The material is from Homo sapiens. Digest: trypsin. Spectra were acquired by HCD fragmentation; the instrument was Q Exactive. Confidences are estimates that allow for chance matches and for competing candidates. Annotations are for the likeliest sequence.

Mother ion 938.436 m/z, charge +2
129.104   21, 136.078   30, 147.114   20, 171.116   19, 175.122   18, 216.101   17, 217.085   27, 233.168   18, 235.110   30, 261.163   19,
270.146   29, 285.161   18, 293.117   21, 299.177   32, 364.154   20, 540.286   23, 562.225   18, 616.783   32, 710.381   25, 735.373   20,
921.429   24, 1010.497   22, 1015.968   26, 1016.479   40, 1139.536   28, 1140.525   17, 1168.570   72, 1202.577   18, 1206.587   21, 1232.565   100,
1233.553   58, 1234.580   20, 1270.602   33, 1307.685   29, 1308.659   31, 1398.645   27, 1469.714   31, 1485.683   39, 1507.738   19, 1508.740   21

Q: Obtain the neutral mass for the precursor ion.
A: That works out to 1874.857 Da: (m/z − 1.00728) × 2.

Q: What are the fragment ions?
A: 175.122 y1 +R, 540.286 y4 +TTY, 710.381 y6 +GL, 1010.497 y8 +NW, 1139.536 y9 +E, 1270.602 y10 +M, 1398.645 y12 +GA, 1485.683 y13 +S, 235.110 a2, 136.078 imm. Y

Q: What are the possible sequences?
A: DFQSGAMENWGLTTYR
Chance of being right: 99%